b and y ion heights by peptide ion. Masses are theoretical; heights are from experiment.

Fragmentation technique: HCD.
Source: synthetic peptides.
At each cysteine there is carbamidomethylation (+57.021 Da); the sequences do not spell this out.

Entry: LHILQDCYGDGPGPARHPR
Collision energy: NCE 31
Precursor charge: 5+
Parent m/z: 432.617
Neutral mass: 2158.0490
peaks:
175.119 = 1864 [y1], 245.145 = 273 [y6^3+], 251.150 = 4663 [b2], 272.172 = 1152 [y2]
283.169 = 474 [y4^2+], 296.503 = 1615 [y8^3+], 315.511 = 1154 [y9^3+], 318.688 = 292 [y5^2+]
360.706 = 547 [b6^2+], 364.234 = 5171 [b3], 367.214 = 3726 [y6^2+], 395.725 = 6045 [y7^2+]
409.231 = 657 [y3], 444.252 = 4219 [y8^2+], 472.762 = 10000 [y9^2+], 477.318 = 2002 [b4]
530.276 = 2036 [y10^2+], 558.786 = 6440 [y11^2+], 605.377 = 389 [b5], 640.318 = 1840 [y12^2+]
720.404 = 908 [b6], 880.435 = 316 [b7]
//

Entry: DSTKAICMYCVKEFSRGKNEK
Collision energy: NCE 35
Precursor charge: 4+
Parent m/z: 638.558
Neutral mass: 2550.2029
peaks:
147.113 = 10000 [y1], 203.066 = 3157 [b2], 276.155 = 1382 [y2], 388.684 = 754 [b7^2+]
390.198 = 2351 [y3], 432.209 = 1663 [b4], 483.262 = 1637 [y8^2+], 494.589 = 438 [y12^3+]
503.246 = 4407 [b5], 547.783 = 2245 [y9^2+], 548.944 = 746 [y13^3+], 575.315 = 956 [y5]
611.831 = 4900 [y10^2+], 616.330 = 3989 [b6], 645.967 = 1178 [y15^3+], 661.365 = 3699 [y11^2+]
741.380 = 5728 [y12^2+], 759.359 = 1005 [b19^3+], 776.361 = 2825 [b7], 818.448 = 1666 [y7]
822.912 = 3594 [y13^2+], 888.432 = 1823 [y14^2+], 907.401 = 1621 [b8], 965.516 = 2998 [y8]
968.447 = 2622 [y15^2+], 1060.508 = 642 [y17^2+], 1094.559 = 4336 [y9], 1222.654 = 2303 [y10]
//

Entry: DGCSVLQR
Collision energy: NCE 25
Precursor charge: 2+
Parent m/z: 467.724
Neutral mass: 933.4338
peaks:
173.056 = 820 [b2], 175.119 = 1228 [y1], 303.178 = 2242 [y2], 333.086 = 2489 [b3]
381.700 = 2825 [y6^2+], 410.211 = 174 [y7^2+], 416.262 = 5718 [y3], 420.118 = 319 [b4]
515.330 = 3206 [y4], 519.187 = 254 [b5], 602.362 = 10000 [y5], 632.271 = 201 [b6]
762.393 = 1299 [y6], 819.414 = 66 [y7]
//

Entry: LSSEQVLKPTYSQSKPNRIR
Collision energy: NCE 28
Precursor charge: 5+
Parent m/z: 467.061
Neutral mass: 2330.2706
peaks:
175.119 = 343 [y1], 201.123 = 1742 [b2], 328.204 = 467 [y5^2+], 362.544 = 552 [y9^3+]
392.251 = 190 [y6^2+], 416.898 = 197 [y10^3+], 417.198 = 69 [b4], 435.767 = 1293 [y7^2+]
482.932 = 4102 [y12^3+], 499.796 = 1011 [y8^2+], 525.630 = 2627 [y13^3+], 542.306 = 551 [b10^2+]
543.312 = 2893 [y9^2+], 545.257 = 138 [b5], 563.325 = 1366 [y14^3+], 596.348 = 3860 [y15^3+]
624.844 = 1692 [y10^2+], 639.034 = 5757 [y16^3+], 644.325 = 588 [b6], 655.400 = 136 [y5]
675.368 = 1213 [y11^2+], 682.048 = 4443 [y17^3+], 711.059 = 2206 [y18^3+], 723.894 = 10000 [y12^2+]
787.942 = 933 [y13^2+], 844.484 = 905 [y14^2+], 894.018 = 191 [y15^2+]
//

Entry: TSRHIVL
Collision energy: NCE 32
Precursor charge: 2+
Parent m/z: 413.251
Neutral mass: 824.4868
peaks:
132.102 = 444 [y1], 189.087 = 58 [b2], 231.170 = 925 [y2], 241.627 = 1247 [b4^2+]
298.169 = 1841 [b5^2+], 345.188 = 1765 [b3], 347.703 = 382 [b6^2+], 482.247 = 10000 [b4]
595.331 = 4370 [b5], 637.414 = 168 [y5], 694.399 = 414 [b6], 724.446 = 197 [y6]
//

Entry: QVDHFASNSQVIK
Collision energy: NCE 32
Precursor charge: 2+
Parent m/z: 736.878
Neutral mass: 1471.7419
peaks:
147.113 = 7085 [y1], 228.134 = 1109 [b2], 260.197 = 9473 [y2], 359.265 = 3064 [y3]
480.220 = 1119 [b4], 493.720 = 2842 [b9^2+], 557.749 = 1169 [b10^2+], 565.801 = 4084 [y10^2+]
623.315 = 2959 [y11^2+], 698.326 = 1661 [b6], 775.431 = 4438 [y7], 846.468 = 9858 [y8]
986.433 = 4009 [b9], 993.536 = 10000 [y9], 1114.491 = 2913 [b10], 1130.595 = 2939 [y10]
1213.560 = 3499 [b11], 1245.622 = 4128 [y11]
//

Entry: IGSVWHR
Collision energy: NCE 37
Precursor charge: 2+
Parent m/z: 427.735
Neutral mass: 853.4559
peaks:
171.113 = 2007 [b2], 175.119 = 5376 [y1], 258.145 = 845 [b3], 299.166 = 511 [y4^2+]
312.178 = 2319 [y2], 342.682 = 157 [y5^2+], 371.193 = 338 [y6^2+], 498.257 = 5615 [y3]
597.326 = 1405 [y4], 684.358 = 2343 [y5], 741.379 = 10000 [y6]
//

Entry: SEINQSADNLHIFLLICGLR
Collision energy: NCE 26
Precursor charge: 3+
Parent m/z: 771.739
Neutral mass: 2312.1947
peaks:
175.119 = 272 [y1], 217.082 = 6025 [b2], 330.166 = 1610 [b3], 444.209 = 1047 [b4]
505.255 = 823 [y4], 572.267 = 605 [b5], 605.278 = 140 [b11^2+], 618.339 = 1234 [y5]
621.363 = 711 [y10^2+], 659.299 = 212 [b6], 731.423 = 824 [y6], 734.927 = 546 [y12^2+]
792.440 = 1415 [y13^2+], 827.958 = 2666 [y14^2+], 844.507 = 822 [y7], 871.475 = 9062 [y15^2+]
935.504 = 3801 [y16^2+], 991.576 = 1545 [y8], 992.525 = 10000 [y17^2+], 1049.067 = 3469 [y18^2+]
1104.660 = 620 [y9], 1241.719 = 637 [y10]
//

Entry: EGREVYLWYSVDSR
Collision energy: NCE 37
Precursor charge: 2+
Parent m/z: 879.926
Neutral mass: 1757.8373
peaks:
175.119 = 1482 [y1], 262.151 = 10000 [y2], 343.172 = 715 [b3], 377.178 = 238 [y3]
472.215 = 326 [b4], 476.246 = 117 [y4], 563.278 = 484 [y5], 571.283 = 195 [b5]
726.342 = 792 [y6], 734.347 = 516 [b6], 815.405 = 518 [y13^2+], 847.431 = 1016 [b7]
912.421 = 1116 [y7], 1025.505 = 786 [y8], 1033.510 = 750 [b8], 1188.568 = 911 [y9]
1196.573 = 326 [b9], 1283.605 = 154 [b10], 1287.637 = 485 [y10], 1382.674 = 121 [b11]
1416.679 = 332 [y11], 1497.701 = 1571 [b12]
//

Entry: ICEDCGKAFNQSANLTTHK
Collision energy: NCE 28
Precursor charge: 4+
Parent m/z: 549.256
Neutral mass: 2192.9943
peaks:
147.113 = 900 [y1], 243.637 = 193 [y4^2+], 274.122 = 3477 [b2], 284.172 = 1165 [y2]
300.179 = 458 [y5^2+], 357.201 = 1215 [y6^2+], 385.219 = 1428 [y3], 392.719 = 1090 [y7^2+]
403.165 = 523 [b3], 436.235 = 769 [y8^2+], 467.691 = 659 [b8^2+], 486.267 = 4578 [y4]
500.265 = 487 [y9^2+], 518.192 = 701 [b4], 541.226 = 1316 [b9^2+], 557.286 = 463 [y10^2+]
559.611 = 826 [y15^3+], 597.953 = 682 [y16^3+], 598.247 = 1991 [b10^2+], 599.351 = 2593 [y5]
630.820 = 239 [y11^2+], 640.967 = 3564 [y17^3+], 662.276 = 1724 [b11^2+], 666.339 = 721 [y12^2+]
678.222 = 183 [b5], 683.304 = 1179 [b18^3+], 694.311 = 10000 [y18^3+], 705.792 = 564 [b12^2+]
713.394 = 6392 [y6], 730.386 = 221 [y13^2+], 735.244 = 138 [b6], 758.897 = 547 [y14^2+]
784.431 = 3088 [y7], 798.333 = 559 [b14^2+], 838.912 = 648 [y15^2+], 871.463 = 2169 [y8]
896.426 = 1044 [y16^2+], 934.376 = 137 [b8], 999.522 = 190 [y9], 1081.444 = 188 [b9]
//

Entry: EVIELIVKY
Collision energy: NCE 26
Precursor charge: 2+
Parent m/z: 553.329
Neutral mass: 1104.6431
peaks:
182.081 = 4856 [y1], 229.118 = 5229 [b2], 261.668 = 139 [y4^2+], 310.176 = 7671 [y2]
342.202 = 1160 [b3], 382.731 = 242 [y6^2+], 409.245 = 4348 [y3], 439.273 = 3276 [y7^2+]
462.792 = 257 [b8^2+], 471.245 = 1151 [b4], 522.329 = 5518 [y4], 584.329 = 1779 [b5]
635.413 = 7119 [y5], 697.413 = 2549 [b6], 764.455 = 9116 [y6], 796.482 = 1875 [b7]
877.539 = 10000 [y7], 924.576 = 283 [b8], 976.608 = 196 [y8]
//